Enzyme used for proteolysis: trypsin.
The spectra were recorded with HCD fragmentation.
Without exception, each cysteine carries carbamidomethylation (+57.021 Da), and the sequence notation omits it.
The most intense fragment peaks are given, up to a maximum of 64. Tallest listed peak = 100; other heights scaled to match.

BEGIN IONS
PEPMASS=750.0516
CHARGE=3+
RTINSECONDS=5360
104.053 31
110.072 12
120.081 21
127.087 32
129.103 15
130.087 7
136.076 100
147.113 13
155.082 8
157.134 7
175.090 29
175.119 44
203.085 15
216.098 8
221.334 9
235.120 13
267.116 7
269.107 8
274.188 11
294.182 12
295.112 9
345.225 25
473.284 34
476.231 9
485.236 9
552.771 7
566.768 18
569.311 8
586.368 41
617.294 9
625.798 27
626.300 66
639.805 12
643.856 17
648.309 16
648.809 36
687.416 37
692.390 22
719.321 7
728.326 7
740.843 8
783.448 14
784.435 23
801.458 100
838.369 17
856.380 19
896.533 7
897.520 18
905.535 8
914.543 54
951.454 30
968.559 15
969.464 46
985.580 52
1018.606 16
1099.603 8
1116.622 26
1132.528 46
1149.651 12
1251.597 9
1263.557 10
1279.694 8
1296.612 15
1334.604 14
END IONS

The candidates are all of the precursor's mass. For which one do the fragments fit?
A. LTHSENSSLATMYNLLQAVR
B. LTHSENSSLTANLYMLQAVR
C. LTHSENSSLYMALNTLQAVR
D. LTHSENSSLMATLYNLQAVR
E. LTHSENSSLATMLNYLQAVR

C - LTHSENSSLYMALNTLQAVR.

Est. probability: 99%
What each peak is: 801.458 [y7] | 136.076 [imm. Y] | 914.543 [y8] | 985.580 [y9] | 1132.528 [b10] | 969.464 [b9] | 175.119 [y1] | 586.368 [y5] | 687.416 [y6] | 473.284 [y4] | 104.053 [imm. M] | 951.454 [b9-H2O] | 175.090 [int(MA-CO)] | 1116.622 [y10] | 345.225 [y3] | 784.435 [y7-NH3] | 856.380 [b8] | 897.520 [y8-NH3] | 566.768 [b10++] | 838.369 [b8-H2O] | 203.085 [int(MA)] | 968.559 [y9-NH3] | 1334.604 [b12] | 783.448 [y7-H2O] | 110.072 [imm. H] | 274.188 [y2] | 476.231 [b9-H2O++] | 485.236 [b9++] | 295.112 [int(YM)] | 1279.694 [y11] | 1099.603 [y10-NH3] | 216.098 [int(NT)] | 896.533 [y8-H2O] | 267.116 [int(YM-CO)]